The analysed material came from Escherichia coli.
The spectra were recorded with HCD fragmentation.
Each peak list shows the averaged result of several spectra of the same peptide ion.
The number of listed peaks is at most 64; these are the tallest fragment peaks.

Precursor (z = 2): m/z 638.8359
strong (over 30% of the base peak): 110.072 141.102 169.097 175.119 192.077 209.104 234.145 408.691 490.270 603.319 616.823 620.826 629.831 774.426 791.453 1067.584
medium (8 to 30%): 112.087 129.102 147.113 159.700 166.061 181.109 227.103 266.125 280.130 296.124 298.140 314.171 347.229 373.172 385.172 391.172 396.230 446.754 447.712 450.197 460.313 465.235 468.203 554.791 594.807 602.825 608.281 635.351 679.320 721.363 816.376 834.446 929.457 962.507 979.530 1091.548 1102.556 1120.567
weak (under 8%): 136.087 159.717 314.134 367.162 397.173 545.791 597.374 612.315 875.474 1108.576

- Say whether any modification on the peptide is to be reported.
  No, none to report.

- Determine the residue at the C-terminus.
  That is arginine (R).

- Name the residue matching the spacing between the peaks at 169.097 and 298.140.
  The gap is 129.043, which matches glutamate (E), residue mass 129.043.

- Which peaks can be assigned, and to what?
  175.119 y1 +R, 791.453 y6, 396.230 y6²⁺, 446.754 y7²⁺ +T, 979.530 y8 +S, 490.270 y8²⁺, 1108.576 y9 +E, 554.791 y9²⁺, 603.319 y10²⁺ +P, 169.097 b2 +AP, 298.140 b3 +E, 385.172 b4 +S, 1102.556 b10, 774.426 y6-NH3, 875.474 y7-NH3, 962.507 y8-NH3, 1091.548 y9-NH3, 545.791 y9-H2O²⁺, 594.807 y10-NH3²⁺, 280.130 b3-H2O, 367.162 b4-H2O, 141.102 a2, 629.831 prec-H2O²⁺, 227.103 internal-PE, 296.124 internal-PES-H2O, 314.134 internal-PES, 112.087 imm R-NH3

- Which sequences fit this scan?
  {"APESTPTVYRR": "99%"}